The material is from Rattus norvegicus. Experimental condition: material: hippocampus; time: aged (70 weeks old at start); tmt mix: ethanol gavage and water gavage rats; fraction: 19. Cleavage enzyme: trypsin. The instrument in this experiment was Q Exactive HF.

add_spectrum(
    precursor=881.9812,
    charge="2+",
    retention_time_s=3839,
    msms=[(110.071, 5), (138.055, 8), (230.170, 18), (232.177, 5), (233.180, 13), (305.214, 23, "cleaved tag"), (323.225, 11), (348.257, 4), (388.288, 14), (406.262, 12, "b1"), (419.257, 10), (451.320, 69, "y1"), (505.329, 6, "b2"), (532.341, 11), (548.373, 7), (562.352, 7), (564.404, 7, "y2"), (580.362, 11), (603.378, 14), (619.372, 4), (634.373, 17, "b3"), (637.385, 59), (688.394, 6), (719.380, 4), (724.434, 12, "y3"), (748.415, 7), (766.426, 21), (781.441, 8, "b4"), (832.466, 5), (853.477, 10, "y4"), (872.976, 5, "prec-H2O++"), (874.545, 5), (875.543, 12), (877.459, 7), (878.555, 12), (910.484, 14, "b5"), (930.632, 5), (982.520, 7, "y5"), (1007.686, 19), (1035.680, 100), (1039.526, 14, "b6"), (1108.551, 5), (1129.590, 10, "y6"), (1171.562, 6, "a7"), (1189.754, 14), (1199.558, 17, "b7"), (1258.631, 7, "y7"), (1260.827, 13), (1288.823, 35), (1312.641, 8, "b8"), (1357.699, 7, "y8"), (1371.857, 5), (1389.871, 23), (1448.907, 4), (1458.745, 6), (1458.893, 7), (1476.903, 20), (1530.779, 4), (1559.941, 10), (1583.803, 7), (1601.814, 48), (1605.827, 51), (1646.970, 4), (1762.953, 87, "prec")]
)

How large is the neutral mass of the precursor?
Mass (neutral) 1761.948 Da, computed as (m/z − 1.00728) × 2.

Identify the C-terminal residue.
The residue is lysine (K).

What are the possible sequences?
{"(+304.21)-TVEFEEC(+57.02)IK(+304.21)": 0.99}

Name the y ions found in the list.
y1, y2, y3, y4, y5, y6, y7 and y8.

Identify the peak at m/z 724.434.
The peak at m/z 724.434 belongs to y3, i.e. the last 3 residues (CIK), charge 1+.

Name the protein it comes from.
Arf-GAP with coiled-coil, ANK repeat and PH domain-containing protein (Acap3, A0A8I6A5L6), residues 2 to 10.